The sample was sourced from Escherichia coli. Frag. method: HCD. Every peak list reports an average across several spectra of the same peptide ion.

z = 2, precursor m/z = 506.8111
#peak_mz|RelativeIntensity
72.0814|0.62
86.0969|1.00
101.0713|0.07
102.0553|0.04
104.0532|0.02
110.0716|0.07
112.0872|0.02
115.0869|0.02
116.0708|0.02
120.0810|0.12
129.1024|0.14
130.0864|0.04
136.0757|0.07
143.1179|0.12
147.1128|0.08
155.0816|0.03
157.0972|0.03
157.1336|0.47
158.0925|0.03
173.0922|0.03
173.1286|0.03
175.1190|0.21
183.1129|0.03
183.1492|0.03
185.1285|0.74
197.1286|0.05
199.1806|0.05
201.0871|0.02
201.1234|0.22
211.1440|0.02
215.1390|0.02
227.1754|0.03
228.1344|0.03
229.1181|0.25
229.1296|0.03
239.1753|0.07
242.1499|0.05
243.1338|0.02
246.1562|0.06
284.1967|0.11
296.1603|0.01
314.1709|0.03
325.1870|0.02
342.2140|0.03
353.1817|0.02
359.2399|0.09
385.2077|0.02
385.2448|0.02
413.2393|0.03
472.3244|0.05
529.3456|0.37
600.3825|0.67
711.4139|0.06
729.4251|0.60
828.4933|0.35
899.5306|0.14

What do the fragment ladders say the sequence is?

Neutral mass 1011.608 Da (precursor m/z 506.8111, 2+).

y series, reading in from the C-terminus, initial value water plus a proton (19.018):
y1 175.1190: +156.1012 = R
y2 246.1562: +71.0372 = A
y3 359.2399: +113.0837 = L/I
y4 472.3244: +113.0845 = L/I
y5 529.3456: +57.0212 = G
y6 600.3825: +71.0369 = A
y7 729.4251: +129.0426 = E
y8 828.4933: +99.0682 = V
y9 899.5306: +71.0373 = A
Last y -> MH+ (whole peptide): 113.08 = L/I

b fragments, read from the N-terminus, starting with one proton (1.007):
b2 185.1285: +184.1212 = a gap, perhaps A + L/I
b3 284.1967: +99.0682 = V
b4 413.2393: +129.0426 = E

The match is LAVEAGLLAR (calculated mass 1011.608 Da). The masses do not tell L from I, so that choice is not read from the ladders.

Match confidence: almost certain
Marked peaks: {"immonium V": 72.0814, "immonium L/I": 86.0969, "immonium E": 102.0553, "immonium R-NH3": 112.0872, "a(2)": 157.1336, "y(1)-NH3": 158.0925, "internal EA-CO": 173.0922, "y(1)": 175.1190, "b(2)": 185.1285, "internal LL-CO": 199.1806, "internal EA": 201.0871, "internal VE-CO": 201.1234, "internal LL": 227.1754, "internal VE": 229.1181, "y(2)-NH3": 229.1296, "internal AGL": 242.1499, "y(2)": 246.1562, "b(3)": 284.1967, "y(3)-NH3": 342.2140, "y(3)": 359.2399, "a(4)": 385.2448, "b(4)": 413.2393, "y(4)": 472.3244, "y(5)": 529.3456, "y(6)": 600.3825, "y(7)-H2O": 711.4139, "y(7)": 729.4251, "y(8)": 828.4933, "y(9)": 899.5306}